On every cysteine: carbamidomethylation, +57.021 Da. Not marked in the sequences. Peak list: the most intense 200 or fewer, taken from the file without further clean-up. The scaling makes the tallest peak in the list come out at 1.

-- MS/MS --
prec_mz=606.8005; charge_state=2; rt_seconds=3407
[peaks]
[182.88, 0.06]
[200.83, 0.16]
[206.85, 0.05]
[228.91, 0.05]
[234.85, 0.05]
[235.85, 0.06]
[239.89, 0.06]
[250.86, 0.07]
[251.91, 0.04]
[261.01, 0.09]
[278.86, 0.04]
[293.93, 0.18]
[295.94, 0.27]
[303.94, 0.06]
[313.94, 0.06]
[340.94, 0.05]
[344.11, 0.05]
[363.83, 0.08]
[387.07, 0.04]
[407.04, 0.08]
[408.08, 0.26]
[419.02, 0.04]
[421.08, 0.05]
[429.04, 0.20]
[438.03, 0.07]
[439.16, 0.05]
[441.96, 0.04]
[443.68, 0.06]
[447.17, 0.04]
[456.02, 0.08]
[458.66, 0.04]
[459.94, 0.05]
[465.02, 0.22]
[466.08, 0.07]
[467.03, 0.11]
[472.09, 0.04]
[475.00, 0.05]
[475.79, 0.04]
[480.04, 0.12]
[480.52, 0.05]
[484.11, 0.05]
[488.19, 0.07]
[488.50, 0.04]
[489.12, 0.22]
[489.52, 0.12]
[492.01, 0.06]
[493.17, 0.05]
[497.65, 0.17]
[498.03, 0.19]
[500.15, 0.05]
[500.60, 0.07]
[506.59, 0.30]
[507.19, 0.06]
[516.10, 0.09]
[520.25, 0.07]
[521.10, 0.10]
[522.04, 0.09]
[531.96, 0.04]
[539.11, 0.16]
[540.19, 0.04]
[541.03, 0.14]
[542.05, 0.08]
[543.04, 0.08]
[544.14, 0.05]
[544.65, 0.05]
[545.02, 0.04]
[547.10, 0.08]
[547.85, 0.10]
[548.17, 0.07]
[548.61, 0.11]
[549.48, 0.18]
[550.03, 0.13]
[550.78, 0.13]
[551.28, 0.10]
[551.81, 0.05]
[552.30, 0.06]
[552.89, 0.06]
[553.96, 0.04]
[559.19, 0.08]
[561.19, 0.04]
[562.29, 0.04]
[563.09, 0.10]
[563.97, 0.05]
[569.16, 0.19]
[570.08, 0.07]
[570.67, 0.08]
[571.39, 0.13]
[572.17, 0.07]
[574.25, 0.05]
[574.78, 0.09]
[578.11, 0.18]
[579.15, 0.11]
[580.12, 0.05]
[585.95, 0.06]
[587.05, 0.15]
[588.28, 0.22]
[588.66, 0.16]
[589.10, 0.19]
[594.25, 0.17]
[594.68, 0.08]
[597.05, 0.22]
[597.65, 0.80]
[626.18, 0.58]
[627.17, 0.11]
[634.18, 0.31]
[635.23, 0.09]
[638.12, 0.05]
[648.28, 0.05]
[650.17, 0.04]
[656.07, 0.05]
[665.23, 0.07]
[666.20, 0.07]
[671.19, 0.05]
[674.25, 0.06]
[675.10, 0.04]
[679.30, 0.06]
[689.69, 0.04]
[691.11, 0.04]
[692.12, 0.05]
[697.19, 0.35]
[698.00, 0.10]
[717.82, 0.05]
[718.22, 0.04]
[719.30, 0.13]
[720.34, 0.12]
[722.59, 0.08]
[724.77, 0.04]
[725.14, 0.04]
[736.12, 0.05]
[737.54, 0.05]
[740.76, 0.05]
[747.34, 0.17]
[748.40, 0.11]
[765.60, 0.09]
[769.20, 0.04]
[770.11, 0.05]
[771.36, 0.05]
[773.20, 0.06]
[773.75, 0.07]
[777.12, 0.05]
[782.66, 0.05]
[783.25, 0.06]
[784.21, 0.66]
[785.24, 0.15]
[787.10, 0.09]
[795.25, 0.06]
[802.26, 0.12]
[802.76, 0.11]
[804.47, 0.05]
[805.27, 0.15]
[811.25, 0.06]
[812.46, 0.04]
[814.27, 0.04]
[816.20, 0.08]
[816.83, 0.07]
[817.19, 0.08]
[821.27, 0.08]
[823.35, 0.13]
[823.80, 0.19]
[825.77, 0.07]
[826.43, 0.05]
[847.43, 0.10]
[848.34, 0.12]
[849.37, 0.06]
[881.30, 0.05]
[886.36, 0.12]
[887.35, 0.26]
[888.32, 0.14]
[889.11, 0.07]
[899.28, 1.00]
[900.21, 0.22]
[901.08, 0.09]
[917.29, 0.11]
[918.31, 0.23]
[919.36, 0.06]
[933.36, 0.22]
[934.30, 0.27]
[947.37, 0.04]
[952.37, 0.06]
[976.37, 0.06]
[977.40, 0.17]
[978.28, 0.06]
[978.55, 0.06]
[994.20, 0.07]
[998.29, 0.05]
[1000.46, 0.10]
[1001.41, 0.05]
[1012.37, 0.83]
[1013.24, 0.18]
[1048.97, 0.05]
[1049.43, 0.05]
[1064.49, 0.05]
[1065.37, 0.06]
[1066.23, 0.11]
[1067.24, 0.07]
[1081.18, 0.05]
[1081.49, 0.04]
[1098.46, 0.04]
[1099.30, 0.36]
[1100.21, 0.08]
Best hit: ISIDSASMFNK
Certainty: secure, 99%
Runners-up: nothing close
Mods: none
Error: +0.7 ppm
Backbone bonds with an ion: 9 of 10
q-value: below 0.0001
Measured neutral mass: 1211.586 Da
Order not fixed by the main ion series: N10-K11
What each peak is: y2 at 261.01, y3 at 408.08, b4 at 429.04, y9++ at 506.59, b5 at 516.10, y4-H2O at 521.10, y4 at 539.11, y4 13C at 540.19, b6-H2O at 569.16, b6-H2O 13C at 570.08, prec-H2O++ at 597.65, y5 at 626.18, y5 13C at 627.17, b7 at 674.25, y6 at 697.19, y6 13C at 698.00, y7 at 784.21, y7 13C at 785.24, b8 at 805.27, y8-H2O at 881.30, y8 at 899.28, y8 13C at 900.21, b9-H2O at 934.30, b9 at 952.37, y9 at 1012.37, y9 13C at 1013.24, y10 at 1099.30, y10 13C at 1100.21

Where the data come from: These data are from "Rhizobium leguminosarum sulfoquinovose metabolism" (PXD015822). The sample material stems from Rhizobium cf. leguminosarum. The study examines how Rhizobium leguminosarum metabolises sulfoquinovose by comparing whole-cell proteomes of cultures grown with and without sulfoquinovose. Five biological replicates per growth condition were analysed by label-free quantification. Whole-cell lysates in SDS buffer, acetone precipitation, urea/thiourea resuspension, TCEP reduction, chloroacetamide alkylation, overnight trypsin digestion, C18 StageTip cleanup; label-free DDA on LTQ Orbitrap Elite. Experimental condition: material: whole cell lysate; treatment: sulfoquinovose. Cleaved with trypsin. The instrument was LTQ Orbitrap Elite, and the fragmentation method was CID. Fragments were measured at unit resolution, so match them within 0.5 m/z.